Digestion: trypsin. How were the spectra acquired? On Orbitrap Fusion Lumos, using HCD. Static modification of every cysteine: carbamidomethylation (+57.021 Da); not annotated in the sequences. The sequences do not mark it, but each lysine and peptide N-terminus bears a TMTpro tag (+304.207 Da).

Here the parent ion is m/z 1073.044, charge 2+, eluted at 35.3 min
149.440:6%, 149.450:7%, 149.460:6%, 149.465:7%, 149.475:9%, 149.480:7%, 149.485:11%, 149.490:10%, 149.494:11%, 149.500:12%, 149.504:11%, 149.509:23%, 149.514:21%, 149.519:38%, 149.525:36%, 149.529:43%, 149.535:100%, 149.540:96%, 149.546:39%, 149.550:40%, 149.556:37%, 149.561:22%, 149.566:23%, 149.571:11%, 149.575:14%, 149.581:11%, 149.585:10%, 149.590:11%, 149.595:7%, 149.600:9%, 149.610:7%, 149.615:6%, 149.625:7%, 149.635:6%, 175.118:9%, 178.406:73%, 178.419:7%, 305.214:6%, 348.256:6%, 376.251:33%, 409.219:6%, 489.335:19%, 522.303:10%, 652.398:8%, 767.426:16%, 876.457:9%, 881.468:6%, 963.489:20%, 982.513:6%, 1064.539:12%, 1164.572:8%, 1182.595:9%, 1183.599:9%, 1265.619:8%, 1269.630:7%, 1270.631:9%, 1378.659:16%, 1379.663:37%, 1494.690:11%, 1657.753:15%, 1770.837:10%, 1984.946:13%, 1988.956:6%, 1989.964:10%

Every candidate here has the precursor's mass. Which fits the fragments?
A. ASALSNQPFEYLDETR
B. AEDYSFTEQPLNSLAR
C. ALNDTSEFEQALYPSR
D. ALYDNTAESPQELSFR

(D)

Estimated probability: 0.99
Ions assigned:
y1: 175.118
y3: 409.219
y4: 522.303
y7: 876.457
y8: 963.489
y12: 1378.659
b1: 376.251
b2: 489.335
b3: 652.398
b4: 767.426
b5: 881.468
b6: 982.513
b8: 1182.595
b9: 1269.630
a1: 348.256
intact tag: 305.214
b8 iso1: 1183.599
b9 iso1: 1270.631